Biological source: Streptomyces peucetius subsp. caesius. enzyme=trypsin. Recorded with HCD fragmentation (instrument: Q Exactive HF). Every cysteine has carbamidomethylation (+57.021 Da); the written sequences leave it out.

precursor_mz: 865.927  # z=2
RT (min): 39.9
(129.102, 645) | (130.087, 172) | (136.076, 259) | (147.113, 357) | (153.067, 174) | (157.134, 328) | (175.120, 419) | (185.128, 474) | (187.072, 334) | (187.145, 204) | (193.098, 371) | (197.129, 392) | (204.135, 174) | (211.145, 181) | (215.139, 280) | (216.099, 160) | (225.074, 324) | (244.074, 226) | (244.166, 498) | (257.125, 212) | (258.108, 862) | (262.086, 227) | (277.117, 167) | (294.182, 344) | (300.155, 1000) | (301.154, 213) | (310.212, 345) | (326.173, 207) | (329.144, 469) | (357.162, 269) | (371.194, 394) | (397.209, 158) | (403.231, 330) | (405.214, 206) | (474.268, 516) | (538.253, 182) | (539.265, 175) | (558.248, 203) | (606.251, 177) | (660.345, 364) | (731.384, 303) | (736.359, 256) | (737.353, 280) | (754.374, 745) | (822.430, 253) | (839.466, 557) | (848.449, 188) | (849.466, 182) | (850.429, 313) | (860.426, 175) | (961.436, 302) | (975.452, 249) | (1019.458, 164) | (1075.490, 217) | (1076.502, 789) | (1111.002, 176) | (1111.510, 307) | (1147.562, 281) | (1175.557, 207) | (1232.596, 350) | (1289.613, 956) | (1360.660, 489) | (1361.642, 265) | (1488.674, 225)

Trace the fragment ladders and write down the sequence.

For the precursor at m/z 865.927 in charge state 2+, the neutral mass is 1729.839 Da.

The y ions, taken from the C-terminus, build up from water plus a proton (19.018):
y1 147.113: +128.095 = K
y? 403.231: +256.118 = a gap consistent with Q + Q
y? 474.268: +71.037 = A
y? 660.345: +186.077 = W
y? 731.384: +71.039 = A
y? 860.426: +129.042 = E
y? 975.452: +115.026 = D
y? 1076.502: +101.050 = T
y? 1232.596: +156.094 = tentatively R, or G + V, order unknown
y? 1289.613: +57.017 = G
y? 1360.660: +71.047 = A
Subtracting the last y ion from MH+: 370.19 = unidentified residues

b ions, from the N-terminus, starting at a proton (1.007):
b2 185.128: +184.121 = tentatively A + L/I, order unknown
b3 300.155: +115.027 = D
b4 371.194: +71.039 = A

Partial sequence: [gap 184.121]DAAG[gap 156.094]TDEAWA[gap 256.118]K.

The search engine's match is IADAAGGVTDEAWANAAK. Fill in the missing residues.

The gap of 184.121 is IA, calculated 184.121.
The gap of 156.094 is GV, calculated 156.090.
The gap of 256.118 is NAA, calculated 256.117.
The whole peptide comes to 1729.827 Da, against 1729.839 measured.

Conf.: confident
Labelled peaks: y1-H2O 129.102 | y1-NH3 130.087 | y1 147.113 | a2 157.134 | b2 185.128 | internal ANA 257.125 | internal ADA 258.108 | b3 300.155 | internal ADAA 329.144 | b4 371.194 | y4 403.231 | y5 474.268 | y6 660.345 | y7 731.384 | y8 860.426 | y9 975.452 | y10 1076.502 | y12 1232.596 | y13 1289.613 | y14 1360.660